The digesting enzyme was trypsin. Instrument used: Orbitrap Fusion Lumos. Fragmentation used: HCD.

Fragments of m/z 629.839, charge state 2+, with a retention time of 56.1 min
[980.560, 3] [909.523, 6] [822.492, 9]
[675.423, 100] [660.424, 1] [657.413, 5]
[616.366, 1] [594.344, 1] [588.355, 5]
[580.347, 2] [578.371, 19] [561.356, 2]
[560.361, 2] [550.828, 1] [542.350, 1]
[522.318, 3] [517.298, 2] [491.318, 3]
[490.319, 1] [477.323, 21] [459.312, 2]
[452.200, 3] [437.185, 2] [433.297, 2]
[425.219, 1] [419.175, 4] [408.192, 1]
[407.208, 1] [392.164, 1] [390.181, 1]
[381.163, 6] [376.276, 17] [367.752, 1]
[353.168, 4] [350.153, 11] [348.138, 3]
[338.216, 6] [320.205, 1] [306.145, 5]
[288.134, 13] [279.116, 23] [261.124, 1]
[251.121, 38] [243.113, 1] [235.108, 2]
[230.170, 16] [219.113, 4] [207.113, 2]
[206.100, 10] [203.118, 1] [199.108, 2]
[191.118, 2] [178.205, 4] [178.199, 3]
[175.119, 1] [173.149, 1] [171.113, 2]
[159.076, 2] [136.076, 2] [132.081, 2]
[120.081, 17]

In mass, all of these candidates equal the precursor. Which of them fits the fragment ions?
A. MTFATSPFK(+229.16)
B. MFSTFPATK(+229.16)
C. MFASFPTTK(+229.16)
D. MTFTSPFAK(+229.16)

Option C.

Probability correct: 0.99
Fragment matches:
675.423,y(4)+
251.121,a(2)+
279.116,b(2)+
477.323,y(2)+
578.371,y(3)+
376.276,y(1)+
120.081,imm. F
230.170,whole tag
288.134,internal-FAS-H2O
350.153,b(3)+
822.492,y(5)+
338.216,y(4)++
909.523,y(6)+
306.145,internal-FAS
657.413,y(4)-H2O+
419.175,b(4)-H2O+
219.113,internal-FA
980.560,y(7)+
560.361,y(3)-H2O+
235.108,internal-SF
171.113,internal-PT-CO
207.113,internal-SF-CO
191.118,internal-FA-CO
159.076,internal-AS
437.185,b(4)+
199.108,internal-PT
459.312,y(2)-H2O+